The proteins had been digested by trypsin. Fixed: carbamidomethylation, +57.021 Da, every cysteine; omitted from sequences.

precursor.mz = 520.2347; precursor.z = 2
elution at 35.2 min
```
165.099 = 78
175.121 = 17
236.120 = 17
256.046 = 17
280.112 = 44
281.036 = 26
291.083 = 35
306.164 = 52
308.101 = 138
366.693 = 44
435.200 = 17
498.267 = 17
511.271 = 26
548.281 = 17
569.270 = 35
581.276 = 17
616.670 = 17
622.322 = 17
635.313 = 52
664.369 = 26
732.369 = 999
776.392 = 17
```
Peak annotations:
- y1, 175.121
- y2, 306.164
- y3, 435.200
- y4, 548.281
- y5, 635.313
- y6, 732.369
- y6(2+), 366.693
- b2, 308.101
- a2, 280.112
Putative peptide: FCPSIEMR
Match probability: 99%
Calculated monoisotopic mass: 1038.4627 Da
Precursor mass error: -7.5 ppm
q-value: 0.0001